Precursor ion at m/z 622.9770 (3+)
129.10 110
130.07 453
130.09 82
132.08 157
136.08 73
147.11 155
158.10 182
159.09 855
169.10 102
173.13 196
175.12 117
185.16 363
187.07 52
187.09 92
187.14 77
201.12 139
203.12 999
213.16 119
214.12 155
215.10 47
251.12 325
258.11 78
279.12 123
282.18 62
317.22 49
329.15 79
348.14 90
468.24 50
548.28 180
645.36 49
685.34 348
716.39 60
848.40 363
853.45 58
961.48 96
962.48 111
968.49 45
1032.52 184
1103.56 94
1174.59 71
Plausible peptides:
1. FMSLVDAAALYHNASTR: confident
Chemical formula: C82H127N23O25S
Theoretical neutral mass: 1865.9094 Da
Mass error: -0.1 ppm
Organism: Priestia megaterium
Measured neutral mass: 1865.909 Da
Labelled peaks:
  848.40 y(7)
  685.34 y(6)
  251.12 a(2)
  1032.52 y(9)
  548.28 y(5)
  279.12 b(2)
  175.12 y(1)
  962.48 y(8) M+1
  961.48 y(8)
  1103.56 y(10)
  348.14 b(3)-H2O
  329.15 internal-DAAA
  258.11 internal-DAA
  136.08 imm(Y)
  1174.59 y(11)
Probably co-isolated: VNTIDDMLDHAVNDAVK (3+), giving y(1) 147.11, b(2) 214.12, y(3) 317.22, y(6) 645.36, y(7) 716.39, y(8) 853.45

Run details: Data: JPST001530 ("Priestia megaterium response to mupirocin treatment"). The sample comes from Priestia megaterium NBRC 15308 = ATCC 14581. Sample conditions: strain: NBRC 15308 (ATCC 14581). Peptides were generated by digestion with trypsin. Acquired on Q Exactive.